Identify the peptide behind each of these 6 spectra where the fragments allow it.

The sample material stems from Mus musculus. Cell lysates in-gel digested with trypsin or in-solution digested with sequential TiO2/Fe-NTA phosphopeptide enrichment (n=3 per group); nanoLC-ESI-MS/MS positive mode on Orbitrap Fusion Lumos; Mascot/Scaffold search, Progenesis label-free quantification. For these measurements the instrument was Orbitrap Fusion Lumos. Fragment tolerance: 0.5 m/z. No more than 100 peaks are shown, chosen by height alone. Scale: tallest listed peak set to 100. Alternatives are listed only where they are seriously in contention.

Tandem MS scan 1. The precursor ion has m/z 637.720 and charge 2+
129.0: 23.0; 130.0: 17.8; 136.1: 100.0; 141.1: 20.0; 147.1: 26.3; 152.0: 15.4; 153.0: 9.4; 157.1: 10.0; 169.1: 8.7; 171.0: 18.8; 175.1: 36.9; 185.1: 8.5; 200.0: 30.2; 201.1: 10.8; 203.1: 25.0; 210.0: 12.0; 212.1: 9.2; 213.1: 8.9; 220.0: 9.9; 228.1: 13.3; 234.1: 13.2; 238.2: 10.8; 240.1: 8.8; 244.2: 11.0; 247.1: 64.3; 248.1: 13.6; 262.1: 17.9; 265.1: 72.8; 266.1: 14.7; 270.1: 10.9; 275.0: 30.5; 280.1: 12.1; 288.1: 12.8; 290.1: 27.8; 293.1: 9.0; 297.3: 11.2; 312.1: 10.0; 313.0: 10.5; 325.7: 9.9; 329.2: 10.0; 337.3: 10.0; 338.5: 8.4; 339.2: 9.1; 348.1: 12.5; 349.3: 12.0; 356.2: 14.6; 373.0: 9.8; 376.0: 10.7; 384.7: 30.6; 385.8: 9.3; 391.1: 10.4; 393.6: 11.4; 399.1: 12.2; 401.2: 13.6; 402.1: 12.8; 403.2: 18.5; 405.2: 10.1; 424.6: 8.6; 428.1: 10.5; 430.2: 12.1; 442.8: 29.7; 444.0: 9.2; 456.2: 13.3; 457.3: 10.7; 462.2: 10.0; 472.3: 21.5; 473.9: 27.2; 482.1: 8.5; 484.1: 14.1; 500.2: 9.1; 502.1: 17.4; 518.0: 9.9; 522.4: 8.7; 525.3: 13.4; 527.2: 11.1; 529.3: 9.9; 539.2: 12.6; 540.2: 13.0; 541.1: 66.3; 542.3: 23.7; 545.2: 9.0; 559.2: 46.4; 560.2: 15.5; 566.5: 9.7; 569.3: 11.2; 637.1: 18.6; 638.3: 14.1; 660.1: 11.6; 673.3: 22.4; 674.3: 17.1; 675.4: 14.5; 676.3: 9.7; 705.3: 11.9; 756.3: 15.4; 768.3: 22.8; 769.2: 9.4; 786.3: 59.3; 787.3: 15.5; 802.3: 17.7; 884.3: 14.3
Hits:
  EYGS[+79.9663]TSS[+79.9663]IDR [0.85]
  EYGS[+79.9663]TS[+79.9663]SIDR [0.05]
The site of the modification is ambiguous.
Peak annotations, taking the likeliest candidate:
immonium Y: 136.1
y1+: 175.1
a2+: 265.1
b2-H2O+: 275.0
y2+: 290.1
b2+: 293.1
y3+: 403.2
y4-H3PO4+: 472.3
y5-H3PO4+: 559.2
y5-H3PO4+ iso1: 560.2
b6+: 705.3
y8-H3PO4+: 884.3

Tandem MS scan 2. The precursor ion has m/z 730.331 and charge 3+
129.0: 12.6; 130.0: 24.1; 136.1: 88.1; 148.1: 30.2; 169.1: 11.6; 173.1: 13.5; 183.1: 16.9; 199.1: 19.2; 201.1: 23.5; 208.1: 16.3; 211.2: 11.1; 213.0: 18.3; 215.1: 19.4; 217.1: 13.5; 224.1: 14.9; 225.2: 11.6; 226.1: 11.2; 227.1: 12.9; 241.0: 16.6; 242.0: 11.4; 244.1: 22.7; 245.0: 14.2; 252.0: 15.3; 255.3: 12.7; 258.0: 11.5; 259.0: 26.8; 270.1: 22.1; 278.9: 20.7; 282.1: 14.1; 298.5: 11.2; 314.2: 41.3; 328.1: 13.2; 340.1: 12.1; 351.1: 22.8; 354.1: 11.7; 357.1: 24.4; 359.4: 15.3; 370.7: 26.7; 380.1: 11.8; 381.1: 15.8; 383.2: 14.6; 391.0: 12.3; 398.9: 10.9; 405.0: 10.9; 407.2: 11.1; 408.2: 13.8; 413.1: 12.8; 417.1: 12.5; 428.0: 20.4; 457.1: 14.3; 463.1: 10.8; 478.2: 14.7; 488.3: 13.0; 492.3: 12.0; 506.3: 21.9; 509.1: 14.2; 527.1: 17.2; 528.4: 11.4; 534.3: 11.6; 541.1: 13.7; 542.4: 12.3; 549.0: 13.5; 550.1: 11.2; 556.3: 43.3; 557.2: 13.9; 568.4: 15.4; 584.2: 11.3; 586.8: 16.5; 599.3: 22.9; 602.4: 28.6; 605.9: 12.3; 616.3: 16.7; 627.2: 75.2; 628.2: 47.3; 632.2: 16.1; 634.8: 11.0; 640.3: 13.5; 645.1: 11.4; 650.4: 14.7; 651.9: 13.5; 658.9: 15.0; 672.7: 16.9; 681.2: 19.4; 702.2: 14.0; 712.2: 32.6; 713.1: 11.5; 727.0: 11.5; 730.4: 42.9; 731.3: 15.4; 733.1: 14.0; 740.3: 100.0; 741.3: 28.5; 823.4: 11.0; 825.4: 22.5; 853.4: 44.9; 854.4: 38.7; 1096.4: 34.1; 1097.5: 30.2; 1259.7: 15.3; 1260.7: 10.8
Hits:
  RAEAQALLQDYVSTQS[+79.9663]AEE [0.80]
  RAEAQALLQDYVS[+79.9663]TQSAEE [0.10]
  RAEAQALLQDYVST[+79.9663]QSAEE [0.10]
The site of the modification is ambiguous.
Peak annotations, taking the likeliest candidate:
a1+: 129.0
y1-H2O+: 130.0
immonium Y: 136.1
y1+: 148.1
y2-H2O+: 259.0
b6++: 314.2
b3-NH3+: 340.1
b3+: 357.1
b7++: 370.7
y4-H3PO4+: 417.1
b10++: 549.0
b5+: 556.3
b5+ iso1: 557.2
b6+: 627.2
b7+: 740.3
b7+ iso1: 741.3
a8+: 825.4
b8+: 853.4
b10+: 1096.4

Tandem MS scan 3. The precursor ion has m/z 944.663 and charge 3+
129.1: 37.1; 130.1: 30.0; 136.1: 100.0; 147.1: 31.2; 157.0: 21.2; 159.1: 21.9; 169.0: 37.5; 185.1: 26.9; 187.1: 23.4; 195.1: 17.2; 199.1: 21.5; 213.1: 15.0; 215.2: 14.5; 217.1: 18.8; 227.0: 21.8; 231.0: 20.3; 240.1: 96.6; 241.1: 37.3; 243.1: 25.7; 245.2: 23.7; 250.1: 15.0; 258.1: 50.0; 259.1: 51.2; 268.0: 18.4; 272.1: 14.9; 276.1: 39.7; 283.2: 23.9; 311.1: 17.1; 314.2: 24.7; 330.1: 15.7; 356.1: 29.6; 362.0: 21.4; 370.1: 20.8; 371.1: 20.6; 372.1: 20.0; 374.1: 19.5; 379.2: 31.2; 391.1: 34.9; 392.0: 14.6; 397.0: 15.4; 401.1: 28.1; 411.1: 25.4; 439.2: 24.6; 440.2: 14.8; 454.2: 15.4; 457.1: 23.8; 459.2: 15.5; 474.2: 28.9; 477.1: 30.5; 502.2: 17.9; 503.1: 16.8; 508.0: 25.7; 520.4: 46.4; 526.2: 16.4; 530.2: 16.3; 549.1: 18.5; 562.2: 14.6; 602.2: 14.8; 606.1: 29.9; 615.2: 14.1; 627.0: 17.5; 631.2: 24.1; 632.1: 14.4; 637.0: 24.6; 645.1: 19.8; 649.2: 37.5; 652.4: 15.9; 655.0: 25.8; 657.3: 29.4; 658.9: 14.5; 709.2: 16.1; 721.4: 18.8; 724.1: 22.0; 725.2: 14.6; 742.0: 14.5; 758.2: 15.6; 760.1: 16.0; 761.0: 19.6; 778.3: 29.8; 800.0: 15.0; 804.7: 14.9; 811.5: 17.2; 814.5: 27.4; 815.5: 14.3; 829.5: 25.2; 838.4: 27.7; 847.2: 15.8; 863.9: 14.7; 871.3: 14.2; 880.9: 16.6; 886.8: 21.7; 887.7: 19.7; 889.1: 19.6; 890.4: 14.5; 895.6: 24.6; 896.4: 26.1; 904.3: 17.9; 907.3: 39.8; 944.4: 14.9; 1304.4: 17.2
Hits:
  VSALEEDMDDVES[+79.9663]S[+79.9663]EEEEEEDEK [0.80]
  VS[+79.9663]ALEEDMDDVES[+79.9663]SEEEEEEDEK [0.10]
  VS[+79.9663]ALEEDMDDVESS[+79.9663]EEEEEEDEK [0.10]
The site of the modification is ambiguous.
Peak annotations, taking the likeliest candidate:
y1-H2O+: 129.1
y1+: 147.1
a2+: 159.1
b2-H2O+: 169.0
b2+: 187.1
b3-H2O+: 240.1
b3+: 258.1
y2-NH3+: 259.1
y2+: 276.1
y3+: 391.1
y7++: 454.2
y5-H2O+: 631.2
y5+: 649.2
y6+: 778.3
y7+: 907.3

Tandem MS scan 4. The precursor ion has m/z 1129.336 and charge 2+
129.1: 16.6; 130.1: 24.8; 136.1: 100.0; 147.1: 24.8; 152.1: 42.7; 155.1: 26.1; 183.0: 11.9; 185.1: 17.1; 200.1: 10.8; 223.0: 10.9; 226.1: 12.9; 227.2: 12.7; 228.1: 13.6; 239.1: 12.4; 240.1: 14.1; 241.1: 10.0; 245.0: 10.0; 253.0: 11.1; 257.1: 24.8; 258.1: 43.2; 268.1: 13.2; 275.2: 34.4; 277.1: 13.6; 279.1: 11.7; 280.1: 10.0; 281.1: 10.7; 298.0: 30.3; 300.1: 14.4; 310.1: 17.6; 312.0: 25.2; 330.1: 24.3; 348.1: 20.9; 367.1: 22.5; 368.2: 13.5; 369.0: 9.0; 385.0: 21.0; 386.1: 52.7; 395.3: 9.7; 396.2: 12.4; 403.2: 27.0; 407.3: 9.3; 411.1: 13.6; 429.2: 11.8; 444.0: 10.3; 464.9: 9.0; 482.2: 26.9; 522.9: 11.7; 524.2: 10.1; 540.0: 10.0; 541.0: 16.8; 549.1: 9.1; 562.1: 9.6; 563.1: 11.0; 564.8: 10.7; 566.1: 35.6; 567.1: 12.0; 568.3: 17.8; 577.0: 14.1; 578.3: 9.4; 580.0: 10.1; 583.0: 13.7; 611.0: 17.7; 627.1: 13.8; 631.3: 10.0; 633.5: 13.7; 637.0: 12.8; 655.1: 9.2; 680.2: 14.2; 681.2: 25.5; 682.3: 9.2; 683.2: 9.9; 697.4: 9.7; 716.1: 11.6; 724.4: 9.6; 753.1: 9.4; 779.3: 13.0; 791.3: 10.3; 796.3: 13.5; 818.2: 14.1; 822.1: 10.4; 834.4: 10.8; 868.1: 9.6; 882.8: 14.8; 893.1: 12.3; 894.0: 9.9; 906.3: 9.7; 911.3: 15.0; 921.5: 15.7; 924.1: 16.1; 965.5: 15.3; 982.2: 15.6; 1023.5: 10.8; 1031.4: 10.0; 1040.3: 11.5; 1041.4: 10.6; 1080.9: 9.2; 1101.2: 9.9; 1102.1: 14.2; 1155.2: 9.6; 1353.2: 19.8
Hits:
  S[+79.9663]LDS[+79.9663]DES[+79.9663]EDEDDDYQQK [0.99]
Peak annotations:
y1-H2O+: 129.1
y1-NH3+: 130.1
immonium Y: 136.1
y1+: 147.1
a2+: 253.0
y2-NH3+: 258.1
y2+: 275.2
b2+: 281.1
b3-H3PO4+: 298.0
y3-NH3+: 386.1
b3+: 396.2
y3+: 403.2
b4+: 563.1
y4+: 566.1
y4+ iso1: 567.1
y9++: 578.3
y5+: 681.2
y5+ iso1: 682.3
a6+ or y6-NH3+: 779.3
y6+: 796.3
y7+: 911.3
y8+: 1040.3

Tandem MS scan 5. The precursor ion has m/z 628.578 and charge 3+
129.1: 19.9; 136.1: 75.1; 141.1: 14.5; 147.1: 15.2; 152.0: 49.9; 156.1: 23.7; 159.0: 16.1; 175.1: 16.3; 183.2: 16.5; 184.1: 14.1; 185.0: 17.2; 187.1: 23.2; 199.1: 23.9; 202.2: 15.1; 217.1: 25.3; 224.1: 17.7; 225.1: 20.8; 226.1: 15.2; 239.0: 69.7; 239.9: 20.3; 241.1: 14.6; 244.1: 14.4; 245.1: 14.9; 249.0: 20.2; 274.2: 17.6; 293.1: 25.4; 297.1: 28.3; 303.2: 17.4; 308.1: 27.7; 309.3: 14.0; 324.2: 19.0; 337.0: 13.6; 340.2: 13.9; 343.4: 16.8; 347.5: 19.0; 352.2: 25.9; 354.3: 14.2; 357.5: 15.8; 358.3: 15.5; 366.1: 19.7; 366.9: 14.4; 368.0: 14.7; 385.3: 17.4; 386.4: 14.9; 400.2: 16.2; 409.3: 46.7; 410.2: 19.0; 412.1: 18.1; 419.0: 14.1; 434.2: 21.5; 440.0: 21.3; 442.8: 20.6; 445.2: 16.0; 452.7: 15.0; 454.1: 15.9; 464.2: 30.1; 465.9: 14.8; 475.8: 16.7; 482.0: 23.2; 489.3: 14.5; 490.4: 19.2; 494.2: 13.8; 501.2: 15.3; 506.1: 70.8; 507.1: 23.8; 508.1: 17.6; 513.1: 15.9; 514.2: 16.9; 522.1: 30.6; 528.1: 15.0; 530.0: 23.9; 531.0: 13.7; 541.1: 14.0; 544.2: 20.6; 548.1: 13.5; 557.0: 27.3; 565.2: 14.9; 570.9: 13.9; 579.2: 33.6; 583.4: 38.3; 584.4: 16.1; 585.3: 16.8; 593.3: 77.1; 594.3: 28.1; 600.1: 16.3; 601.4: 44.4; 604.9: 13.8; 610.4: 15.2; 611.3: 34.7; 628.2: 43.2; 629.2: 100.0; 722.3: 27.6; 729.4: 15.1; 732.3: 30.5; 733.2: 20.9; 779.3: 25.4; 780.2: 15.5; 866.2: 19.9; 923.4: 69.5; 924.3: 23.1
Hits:
  THSTSS[+79.9663]S[+79.9663]IGSGESPFSR [0.25]
  THS[+79.9663]TSSS[+79.9663]IGSGESPFSR [0.15]
  THSTS[+79.9663]SS[+79.9663]IGSGESPFSR [0.10]
  THSTSSS[+79.9663]IGS[+79.9663]GESPFSR [0.10]
The site of the modification is ambiguous.
Peak annotations, taking the likeliest candidate:
y1+: 175.1
b2+: 239.0
y2-H2O+: 244.1
y2-NH3+: 245.1
y5++: 297.1
b3-H2O+: 308.1
y3+: 409.3
y4+: 506.1
y4+ iso1: 507.1
b5+: 514.2
y5+: 593.3
y5+ iso1: 594.3
y6+: 722.3
y13++ or b14-H2O++: 729.4
y7+: 779.3
y7+ iso1: 780.2
y9+: 923.4
y9+ iso1: 924.3

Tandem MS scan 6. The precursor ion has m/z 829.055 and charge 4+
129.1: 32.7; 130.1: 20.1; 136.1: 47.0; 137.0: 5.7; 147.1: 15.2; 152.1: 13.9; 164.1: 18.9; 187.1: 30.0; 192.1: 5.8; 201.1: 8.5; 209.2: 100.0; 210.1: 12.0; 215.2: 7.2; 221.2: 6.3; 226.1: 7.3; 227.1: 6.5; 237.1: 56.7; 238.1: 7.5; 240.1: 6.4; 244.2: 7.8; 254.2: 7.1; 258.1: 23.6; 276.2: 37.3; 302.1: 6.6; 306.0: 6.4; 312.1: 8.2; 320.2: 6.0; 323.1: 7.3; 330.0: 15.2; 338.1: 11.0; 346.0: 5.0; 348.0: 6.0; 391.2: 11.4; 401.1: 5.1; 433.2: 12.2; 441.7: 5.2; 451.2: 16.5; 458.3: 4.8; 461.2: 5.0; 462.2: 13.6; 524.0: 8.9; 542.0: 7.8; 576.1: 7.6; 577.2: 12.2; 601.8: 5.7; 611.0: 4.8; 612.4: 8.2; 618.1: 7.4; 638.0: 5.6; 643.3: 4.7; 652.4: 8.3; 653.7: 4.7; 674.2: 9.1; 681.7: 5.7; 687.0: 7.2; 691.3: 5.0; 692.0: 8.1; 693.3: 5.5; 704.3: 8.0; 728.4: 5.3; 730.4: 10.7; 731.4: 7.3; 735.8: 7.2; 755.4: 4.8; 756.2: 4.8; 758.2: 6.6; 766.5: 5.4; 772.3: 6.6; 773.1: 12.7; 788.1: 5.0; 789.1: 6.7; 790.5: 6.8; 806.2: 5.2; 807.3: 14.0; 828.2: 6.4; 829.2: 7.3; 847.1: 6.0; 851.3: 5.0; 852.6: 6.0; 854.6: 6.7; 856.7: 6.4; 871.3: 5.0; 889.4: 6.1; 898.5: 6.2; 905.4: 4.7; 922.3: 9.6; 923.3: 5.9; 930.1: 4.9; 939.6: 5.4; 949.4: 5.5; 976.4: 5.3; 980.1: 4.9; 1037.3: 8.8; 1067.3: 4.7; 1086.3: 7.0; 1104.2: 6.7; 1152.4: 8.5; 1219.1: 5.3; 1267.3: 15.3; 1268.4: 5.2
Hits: not identified